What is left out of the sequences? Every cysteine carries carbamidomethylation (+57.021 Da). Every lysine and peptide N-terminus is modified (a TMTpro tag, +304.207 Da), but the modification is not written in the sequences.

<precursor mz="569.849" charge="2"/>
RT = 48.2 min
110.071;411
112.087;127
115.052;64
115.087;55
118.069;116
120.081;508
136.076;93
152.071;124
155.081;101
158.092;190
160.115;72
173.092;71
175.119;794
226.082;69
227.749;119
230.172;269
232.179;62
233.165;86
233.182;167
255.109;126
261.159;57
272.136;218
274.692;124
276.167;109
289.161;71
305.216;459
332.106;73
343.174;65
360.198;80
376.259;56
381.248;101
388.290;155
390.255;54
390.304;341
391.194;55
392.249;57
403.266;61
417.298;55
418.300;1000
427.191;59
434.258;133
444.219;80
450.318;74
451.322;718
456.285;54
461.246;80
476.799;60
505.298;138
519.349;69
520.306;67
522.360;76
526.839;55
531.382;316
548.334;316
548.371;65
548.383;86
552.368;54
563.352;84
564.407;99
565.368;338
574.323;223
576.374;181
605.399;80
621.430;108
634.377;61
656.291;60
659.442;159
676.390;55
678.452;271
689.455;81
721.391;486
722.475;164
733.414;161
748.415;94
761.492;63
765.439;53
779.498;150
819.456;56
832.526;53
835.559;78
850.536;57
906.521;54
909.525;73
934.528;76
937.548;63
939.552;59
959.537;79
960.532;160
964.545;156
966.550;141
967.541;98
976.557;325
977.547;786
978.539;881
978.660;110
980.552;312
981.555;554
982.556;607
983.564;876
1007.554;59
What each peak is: y1 (175.119) | y2 (289.161) | y3 (360.198) | y4 (461.246) | y5 (574.323) | y6 (721.391) | b1 (418.300) | b2 (565.368) | b3 (678.452) | b4 (779.498) | b5 (850.536) | y1-NH3 (158.092) | y2-NH3 (272.136) | y3-NH3 (343.174) | y4-NH3 (444.219) | b4-H2O (761.492) | b5-H2O (832.526) | a1 (390.304) | imm(R-NH3) (112.087) | imm(F) (120.081) | cleaved tag (305.216)
Best hit: LFLTANR (confidence 99%)
Calculated monoisotopic mass: 1137.6831 Da
Share of listed intensity explained: 31%
Backbone bonds with an ion: 6 of 6
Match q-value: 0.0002
From protein: F-box/LRR-repeat protein 4 (FBXL4, Q9UKA2)
Order not shown by the fragments: none

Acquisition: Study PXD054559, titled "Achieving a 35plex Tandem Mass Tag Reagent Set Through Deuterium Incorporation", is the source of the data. Sample organism: Homo sapiens. The study extends TMTpro isobaric tagging to a 35-plex set by adding deuterium-containing reporter variants, normalising non-deuterated and deuterated channels as separate sub-plexes joined by a bridge channel. The approach was applied to compare protein expression between human cell lines and to a cysteine chemoproteomics experiment for compounds binding Pin1 cysteine-113. Conditions of this sample: material: cells. Digestion: trypsin. Peptide fragmentation: HCD.